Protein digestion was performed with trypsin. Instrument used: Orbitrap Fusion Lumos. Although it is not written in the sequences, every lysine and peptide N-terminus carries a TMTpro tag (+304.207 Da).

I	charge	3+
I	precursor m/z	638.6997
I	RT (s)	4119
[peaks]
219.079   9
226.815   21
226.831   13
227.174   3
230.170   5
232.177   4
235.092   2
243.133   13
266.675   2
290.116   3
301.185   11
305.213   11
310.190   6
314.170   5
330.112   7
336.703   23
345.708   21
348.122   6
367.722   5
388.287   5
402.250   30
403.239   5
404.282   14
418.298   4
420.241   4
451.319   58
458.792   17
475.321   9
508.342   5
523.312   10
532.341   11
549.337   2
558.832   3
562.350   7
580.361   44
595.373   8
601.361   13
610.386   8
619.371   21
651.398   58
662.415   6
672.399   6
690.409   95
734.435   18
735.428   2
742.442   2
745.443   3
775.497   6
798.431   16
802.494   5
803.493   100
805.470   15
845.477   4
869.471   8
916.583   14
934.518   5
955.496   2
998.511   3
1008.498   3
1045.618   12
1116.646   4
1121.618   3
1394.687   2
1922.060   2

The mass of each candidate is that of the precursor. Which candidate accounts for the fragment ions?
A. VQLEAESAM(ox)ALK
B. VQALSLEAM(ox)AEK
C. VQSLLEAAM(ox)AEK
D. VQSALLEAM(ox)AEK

Chosen: D (VQSALLEAM(ox)AEK). How many b and y ions match? 3 for A, 12 for B, 10 for C and 14 for D.

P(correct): 99%
What each peak is:
| m/z | ion |
|---|---|
| 219.08 | internal-AM(ox) |
| 227.17 | internal-LL |
| 243.13 | internal-LE |
| 290.12 | internal-AM(ox)A |
| 305.21 | whole tag |
| 314.17 | internal-LEA |
| 330.11 | internal-EAM(ox)-18 |
| 348.12 | internal-EAM(ox) |
| 404.28 | b1 |
| 451.32 | y1 |
| 532.34 | b2 |
| 562.35 | y2-18 |
| 580.36 | y2 |
| 601.36 | b3-18 |
| 619.37 | b3 |
| 651.40 | y3 |
| 662.42 | a4 |
| 672.40 | b4-18 |
| 690.41 | b4 |
| 734.44 | y4-64 |
| 775.50 | a5 |
| 798.43 | y4 |
| 803.49 | b5 |
| 805.47 | y5-64 |
| 869.47 | y5 |
| 916.58 | b6 |
| 934.52 | y6-64 |
| 998.51 | y6 |
| 1045.62 | b7 |
| 1116.65 | b8 |